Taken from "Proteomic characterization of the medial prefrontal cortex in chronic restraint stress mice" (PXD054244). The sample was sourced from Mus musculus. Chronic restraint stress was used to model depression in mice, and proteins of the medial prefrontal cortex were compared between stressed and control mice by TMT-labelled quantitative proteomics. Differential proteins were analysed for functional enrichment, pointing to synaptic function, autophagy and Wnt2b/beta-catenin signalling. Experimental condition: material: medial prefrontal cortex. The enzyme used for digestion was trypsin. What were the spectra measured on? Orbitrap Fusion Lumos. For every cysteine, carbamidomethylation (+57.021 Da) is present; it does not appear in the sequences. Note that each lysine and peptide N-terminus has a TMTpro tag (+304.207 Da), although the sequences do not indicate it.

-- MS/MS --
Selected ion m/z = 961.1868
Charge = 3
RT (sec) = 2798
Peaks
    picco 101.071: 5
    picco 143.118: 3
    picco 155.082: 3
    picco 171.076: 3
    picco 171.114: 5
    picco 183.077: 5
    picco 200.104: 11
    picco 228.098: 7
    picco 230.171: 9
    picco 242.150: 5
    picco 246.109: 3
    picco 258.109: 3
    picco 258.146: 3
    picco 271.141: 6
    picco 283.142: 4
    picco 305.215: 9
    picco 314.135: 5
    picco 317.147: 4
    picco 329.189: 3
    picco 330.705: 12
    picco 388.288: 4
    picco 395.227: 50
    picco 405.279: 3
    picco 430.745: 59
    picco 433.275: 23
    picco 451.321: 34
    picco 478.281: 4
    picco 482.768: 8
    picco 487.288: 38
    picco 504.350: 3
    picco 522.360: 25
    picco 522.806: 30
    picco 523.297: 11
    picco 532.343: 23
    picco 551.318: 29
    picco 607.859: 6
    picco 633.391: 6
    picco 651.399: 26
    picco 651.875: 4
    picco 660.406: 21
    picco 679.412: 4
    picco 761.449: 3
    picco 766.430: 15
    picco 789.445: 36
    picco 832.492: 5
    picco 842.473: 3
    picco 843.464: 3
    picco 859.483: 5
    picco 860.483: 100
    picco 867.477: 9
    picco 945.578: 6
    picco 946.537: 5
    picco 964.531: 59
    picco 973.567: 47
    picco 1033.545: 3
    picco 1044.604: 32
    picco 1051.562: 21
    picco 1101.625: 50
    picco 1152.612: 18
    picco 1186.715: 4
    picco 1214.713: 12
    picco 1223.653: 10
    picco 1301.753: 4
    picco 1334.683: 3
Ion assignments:
ion	m/z
b5	860.48
y6	964.53
b8	1101.63
b6	973.57
b4	789.45
y1	451.32
b7	1044.60
y3	651.40
y2	522.36
b2	532.34
b1	433.28
b3	660.41
y7	1051.56
y8	1152.61
y4	766.43
b9	1214.71
internal AQ	200.10
y9	1223.65
tag ion	305.22
y5	867.48
y6^2+	482.77
internal SSA-H2O	228.10
internal AAQ	271.14
y3-H2O	633.39
a6	945.58
internal GI	171.11
internal IAG	242.15
Q immonium	101.07
a5	832.49
internal PTD	314.14
a9	1186.72
b10	1301.75
internal SSAA	317.15
a4	761.45
internal GI-CO	143.12
internal SSA	246.11
internal GIS	258.15
y7-H2O	1033.55
a2	504.35
internal QE	258.11
y10-NH3	1334.68
b5-H2O	842.47
a1	405.28
b5-NH3	843.46
Call: QVQEAIAGISSAAQATSPTDEAK
Match confidence: 99%
Lower-ranked matches: -
PTMs: only the fixed ones
Chemical formula: C110[13C]14H207N29[15N]4O44
Monoisotopic mass: 2880.5326 Da
Error: +2.1 ppm
Share of listed intensity explained: 70%
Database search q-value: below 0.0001
Species: Mus musculus
Precursor neutral mass: 2880.539 Da
Residues whose order the peaks leave open: S11-Q14